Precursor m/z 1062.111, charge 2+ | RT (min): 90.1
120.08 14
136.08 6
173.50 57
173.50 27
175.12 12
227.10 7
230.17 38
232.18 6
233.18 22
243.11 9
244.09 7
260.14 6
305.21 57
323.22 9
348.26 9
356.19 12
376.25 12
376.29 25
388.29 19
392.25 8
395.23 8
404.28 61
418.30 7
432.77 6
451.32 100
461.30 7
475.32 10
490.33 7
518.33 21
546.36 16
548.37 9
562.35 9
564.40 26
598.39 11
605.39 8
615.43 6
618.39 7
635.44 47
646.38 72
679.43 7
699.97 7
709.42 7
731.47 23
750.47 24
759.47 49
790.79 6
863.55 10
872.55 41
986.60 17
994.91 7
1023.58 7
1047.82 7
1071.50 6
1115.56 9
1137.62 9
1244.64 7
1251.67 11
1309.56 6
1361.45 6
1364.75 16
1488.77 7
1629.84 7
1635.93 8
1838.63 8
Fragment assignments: 243.11 is internal NQ; 305.21 is intact tag; 356.19 is internal NQI; 376.29 is a1; 404.28 is b1; 451.32 is y1; 490.33 is a2; 518.33 is b2; 564.40 is y2; 618.39 is a3; 635.44 is y3; 646.38 is b3; 731.47 is a4; 750.47 is y4; 759.47 is b4; 863.55 is y5; 872.55 is b5; 986.60 is b6; 1023.58 is y6; 1137.62 is y7; 1251.67 is y8; 1364.75 is y9; 1488.77 is b10
Shortlist:
1) [+304.2071]-VNQIINNC[+57.0215]IDALK[+304.2071] (confidence 0.99)
Modifications: a TMTpro tag on the N-terminus, carbamidomethylation on C8 and a TMTpro tag on K13; Molecular formula: C80[13C]14H161N21[15N]4O27S; Theoretical neutral mass: 2122.2066 Da; Matched intensity: 59%; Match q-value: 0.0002; Neutral mass: 2122.207 Da

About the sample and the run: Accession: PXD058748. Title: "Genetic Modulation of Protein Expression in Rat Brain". Derived from Rattus norvegicus. Sample conditions: material: whole brain. Peptides were generated by digestion with trypsin. Acquisition details: instrument Orbitrap Fusion, fragmentation HCD.